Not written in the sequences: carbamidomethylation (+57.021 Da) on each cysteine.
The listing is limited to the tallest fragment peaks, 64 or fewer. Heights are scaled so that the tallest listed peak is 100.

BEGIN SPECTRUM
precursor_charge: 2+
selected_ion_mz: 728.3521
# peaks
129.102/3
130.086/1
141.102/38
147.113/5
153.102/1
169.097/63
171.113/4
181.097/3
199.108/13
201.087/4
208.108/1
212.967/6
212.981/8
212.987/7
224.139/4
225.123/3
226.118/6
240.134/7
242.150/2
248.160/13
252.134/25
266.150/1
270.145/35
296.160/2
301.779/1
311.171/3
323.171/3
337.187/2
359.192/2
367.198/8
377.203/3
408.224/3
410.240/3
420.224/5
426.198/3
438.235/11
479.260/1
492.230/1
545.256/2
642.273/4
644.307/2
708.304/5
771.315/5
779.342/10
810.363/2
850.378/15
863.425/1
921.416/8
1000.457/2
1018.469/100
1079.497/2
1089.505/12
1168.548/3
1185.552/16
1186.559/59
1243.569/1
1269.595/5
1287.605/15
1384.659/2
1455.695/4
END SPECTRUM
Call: APAPAP[Oxidation]AAADTEETK (65%)
Labelled peaks:
129.102 → y1-18
130.086 → y1-17
141.102 → a2
147.113 → y1
169.097 → b2
240.134 → b3
248.160 → y2
266.150 → internal PAP
337.187 → b4
359.192 → y3-18
377.203 → y3
408.224 → b5
644.307 → y13^2
1079.497 → b12
1269.595 → y13-18
1287.605 → y13
1384.659 → y14
1455.695 → precursor

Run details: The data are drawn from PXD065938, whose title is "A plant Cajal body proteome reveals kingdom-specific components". Sample from Nicotiana benthamiana. Recorded for this sample: material: leaf; extract: streptavidin-enriched biotinylated proteins; treatment: biotin labelling; method: Q Exactive HF, top7; pooled peak list. Proteolytic enzyme: trypsin. Note that fragments of known charge are reported as if singly charged.